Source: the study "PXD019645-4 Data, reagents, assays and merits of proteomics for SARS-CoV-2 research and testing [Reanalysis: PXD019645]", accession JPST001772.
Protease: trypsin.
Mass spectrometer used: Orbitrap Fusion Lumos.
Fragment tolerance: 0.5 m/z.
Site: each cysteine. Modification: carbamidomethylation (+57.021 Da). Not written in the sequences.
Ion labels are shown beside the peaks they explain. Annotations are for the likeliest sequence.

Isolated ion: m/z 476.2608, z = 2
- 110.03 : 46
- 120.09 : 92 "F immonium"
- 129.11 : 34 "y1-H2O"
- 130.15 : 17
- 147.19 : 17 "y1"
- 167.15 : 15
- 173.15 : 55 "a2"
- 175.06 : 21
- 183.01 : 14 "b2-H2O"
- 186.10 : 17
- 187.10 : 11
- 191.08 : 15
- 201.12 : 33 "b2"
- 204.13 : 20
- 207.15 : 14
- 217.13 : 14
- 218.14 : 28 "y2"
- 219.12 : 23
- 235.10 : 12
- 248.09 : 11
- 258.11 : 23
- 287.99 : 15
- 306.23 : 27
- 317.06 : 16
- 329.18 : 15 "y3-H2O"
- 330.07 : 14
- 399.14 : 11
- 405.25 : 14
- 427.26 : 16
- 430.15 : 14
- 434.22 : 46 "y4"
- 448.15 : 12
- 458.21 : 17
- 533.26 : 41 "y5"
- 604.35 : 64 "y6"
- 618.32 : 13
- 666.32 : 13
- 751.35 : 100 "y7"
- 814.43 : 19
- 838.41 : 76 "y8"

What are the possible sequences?
ISFAVSEAK [99%]

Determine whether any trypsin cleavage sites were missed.
Missed sites: 0.